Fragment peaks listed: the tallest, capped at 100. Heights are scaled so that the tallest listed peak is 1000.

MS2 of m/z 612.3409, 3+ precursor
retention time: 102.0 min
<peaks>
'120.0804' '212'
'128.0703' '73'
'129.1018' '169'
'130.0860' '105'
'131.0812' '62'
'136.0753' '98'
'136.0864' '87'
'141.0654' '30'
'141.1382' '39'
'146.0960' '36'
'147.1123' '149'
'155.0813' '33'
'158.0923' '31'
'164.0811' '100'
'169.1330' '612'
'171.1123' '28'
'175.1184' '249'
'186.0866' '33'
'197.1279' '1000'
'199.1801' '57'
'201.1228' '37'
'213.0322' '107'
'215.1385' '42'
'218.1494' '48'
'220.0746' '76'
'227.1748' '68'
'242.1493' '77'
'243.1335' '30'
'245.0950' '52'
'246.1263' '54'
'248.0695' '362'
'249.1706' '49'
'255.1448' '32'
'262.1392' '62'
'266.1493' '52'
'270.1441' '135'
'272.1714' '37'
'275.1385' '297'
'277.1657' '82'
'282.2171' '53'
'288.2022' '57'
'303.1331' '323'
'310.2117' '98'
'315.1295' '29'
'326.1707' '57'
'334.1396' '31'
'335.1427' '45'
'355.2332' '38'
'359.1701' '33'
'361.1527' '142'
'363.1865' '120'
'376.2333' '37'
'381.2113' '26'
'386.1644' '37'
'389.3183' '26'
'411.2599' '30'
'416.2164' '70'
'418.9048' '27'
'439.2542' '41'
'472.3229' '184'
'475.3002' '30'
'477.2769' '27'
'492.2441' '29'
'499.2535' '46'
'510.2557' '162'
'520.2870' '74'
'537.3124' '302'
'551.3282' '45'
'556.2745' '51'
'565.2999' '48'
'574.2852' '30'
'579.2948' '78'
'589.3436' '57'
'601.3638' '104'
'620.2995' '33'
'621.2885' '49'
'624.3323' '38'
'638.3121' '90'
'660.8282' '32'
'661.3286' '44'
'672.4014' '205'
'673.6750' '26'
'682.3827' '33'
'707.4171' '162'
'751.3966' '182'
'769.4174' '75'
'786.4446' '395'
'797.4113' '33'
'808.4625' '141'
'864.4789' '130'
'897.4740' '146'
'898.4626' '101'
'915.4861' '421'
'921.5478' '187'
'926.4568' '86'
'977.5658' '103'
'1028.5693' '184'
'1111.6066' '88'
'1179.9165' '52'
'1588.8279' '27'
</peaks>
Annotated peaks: y1+ +K = 147.1123, y2+ +A = 218.1494, y14+++ = 520.2870, b1+ +[Delta:H(2)C(2)]-H = 164.0811, b2+ +L = 277.1657, b3+ +V = 376.2333, b4+ +V = 475.3002, b5+ +N = 589.3436, b10++ = 579.2948, b11++ +Y = 660.8282, y1-H2O+ = 129.1018, y1-NH3+ = 130.0860, y2-NH3+ = 201.1228, a1+ = 136.0864, a2+ = 249.1706, Y immonium = 136.0753, b11++ isotope = 661.3286
Candidate sequences:
#1 [Delta:H(2)C(2)]-HLVVNIGTHC[Carbamidomethyl]YLALAK | about even
Precursor neutral mass: 1834.001 Da

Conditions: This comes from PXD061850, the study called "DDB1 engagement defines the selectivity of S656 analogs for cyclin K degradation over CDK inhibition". The sample was taken from Homo sapiens. The sample: strain: OCI-AML5; material: cells. The protein sample was treated with trypsin for digestion. Fragmentation by HCD; spectra measured on Q Exactive HF.